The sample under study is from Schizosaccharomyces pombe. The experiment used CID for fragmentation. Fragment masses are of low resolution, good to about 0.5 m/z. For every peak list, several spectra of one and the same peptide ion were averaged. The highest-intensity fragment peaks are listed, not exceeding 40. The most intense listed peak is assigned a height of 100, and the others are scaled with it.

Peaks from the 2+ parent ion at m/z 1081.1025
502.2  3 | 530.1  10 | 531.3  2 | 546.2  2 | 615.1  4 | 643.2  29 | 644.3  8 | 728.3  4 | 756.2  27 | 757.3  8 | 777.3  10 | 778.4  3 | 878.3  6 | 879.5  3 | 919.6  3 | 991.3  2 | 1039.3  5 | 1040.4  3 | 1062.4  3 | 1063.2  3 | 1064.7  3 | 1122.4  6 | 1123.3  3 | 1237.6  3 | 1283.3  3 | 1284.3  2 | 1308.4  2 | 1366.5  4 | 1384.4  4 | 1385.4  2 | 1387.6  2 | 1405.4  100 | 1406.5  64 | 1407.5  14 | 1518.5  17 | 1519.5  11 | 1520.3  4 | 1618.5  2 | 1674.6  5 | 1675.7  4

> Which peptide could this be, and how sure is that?
IPIYGVIPADMLTPSVAYLK
How sure: 0.99
Could also be: none close

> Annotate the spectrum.
777.3 is y7 | 878.3 is y8 | 991.3 is y9 | 1122.4 is y10 | 1308.4 is y12 | 1405.4 is y13 | 1518.5 is y14 | 1674.6 is y16 | 643.2 is b6 | 756.2 is b7 | 1039.3 is b10 | 1283.3 is b12 | 1384.4 is b13 | 1387.6 is y13-H2O | 1366.5 is b13-H2O | 615.1 is a6 | 728.3 is a7 | 644.3 is b6 M+1 | 757.3 is b7 M+1 | 778.4 is y7 M+1 | 1040.4 is b10 M+1 | 1123.3 is y10 M+1 | 1284.3 is b12 M+1 | 1385.4 is b13 M+1 | 1406.5 is y13 M+1 | 1519.5 is y14 M+1 | 1675.7 is y16 M+1